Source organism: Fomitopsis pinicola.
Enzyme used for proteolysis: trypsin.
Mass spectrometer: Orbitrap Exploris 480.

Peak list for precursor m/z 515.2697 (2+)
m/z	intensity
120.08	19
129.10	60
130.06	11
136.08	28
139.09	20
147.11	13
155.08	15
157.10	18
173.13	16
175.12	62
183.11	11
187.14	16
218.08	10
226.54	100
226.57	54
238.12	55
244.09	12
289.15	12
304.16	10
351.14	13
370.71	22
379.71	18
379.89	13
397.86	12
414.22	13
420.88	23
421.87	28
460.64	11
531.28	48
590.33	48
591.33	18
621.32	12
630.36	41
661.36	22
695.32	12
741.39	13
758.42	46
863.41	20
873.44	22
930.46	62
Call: VGDQVNLER
Confidence in the match: secure
Modifications: none
Molecular formula: C42H72N14O16
Mass error: -0.2 ppm
Observed mass: 1028.525 Da
Matched peaks:
930.46,y_8
175.12,y_1
129.10,a_2
531.28,y_4
758.42,y_6
630.36,y_5
873.44,y_7
370.71,y_6-H2O++
139.09,b_2-H2O
157.10,b_2
379.71,y_6++
741.39,y_6-NH3
244.09,internal DQ
304.16,y_2